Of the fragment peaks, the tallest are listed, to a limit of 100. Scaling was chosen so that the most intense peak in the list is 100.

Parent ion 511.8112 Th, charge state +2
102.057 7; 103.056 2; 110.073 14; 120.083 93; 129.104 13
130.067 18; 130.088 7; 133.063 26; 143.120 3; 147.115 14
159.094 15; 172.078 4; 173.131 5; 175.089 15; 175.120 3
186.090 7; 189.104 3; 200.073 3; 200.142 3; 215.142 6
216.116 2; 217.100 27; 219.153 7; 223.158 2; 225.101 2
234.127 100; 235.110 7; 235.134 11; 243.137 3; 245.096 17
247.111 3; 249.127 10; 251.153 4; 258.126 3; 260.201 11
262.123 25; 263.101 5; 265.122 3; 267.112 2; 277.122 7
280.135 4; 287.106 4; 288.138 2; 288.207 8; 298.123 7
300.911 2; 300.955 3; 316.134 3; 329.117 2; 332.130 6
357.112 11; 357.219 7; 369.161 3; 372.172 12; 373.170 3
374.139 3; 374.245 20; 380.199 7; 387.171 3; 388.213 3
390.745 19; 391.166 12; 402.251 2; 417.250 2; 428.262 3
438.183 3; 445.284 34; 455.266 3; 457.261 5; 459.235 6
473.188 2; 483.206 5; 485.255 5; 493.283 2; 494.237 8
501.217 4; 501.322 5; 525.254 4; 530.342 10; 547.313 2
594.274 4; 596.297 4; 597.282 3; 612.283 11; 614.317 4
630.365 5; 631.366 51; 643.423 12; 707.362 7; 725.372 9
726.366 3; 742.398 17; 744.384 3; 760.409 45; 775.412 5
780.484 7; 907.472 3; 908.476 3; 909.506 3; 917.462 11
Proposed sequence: IEHLLEIR [85%]
Formula: C46H79N13O13; Monoisotopic mass: 1021.5920 Da; Bond coverage: 7 of 7; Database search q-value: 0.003; Source protein: HPr kinase/phosphorylase (hprK, A0A2X0QPX5); Protein's organism: Brochothrix thermosphacta; Measured neutral mass: 1021.608 Da; Order not fixed by the main ion series: none
Peak annotations:
102.057: Imm-E
110.073: Imm-H
175.120: y1
215.142: a2
243.137: b2
288.207: y2
380.199: b3
390.745: y6^2
417.250: y3
455.266: y7^2
493.283: b4
530.342: y4
643.423: y5
780.484: y6

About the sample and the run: Sample details: material: bacterial cells; medium: meat simulation medium; time: exponential growth phase. Proteins were proteolysed with trypsin. Spectra were acquired by HCD fragmentation; the instrument was Q Exactive HF-X.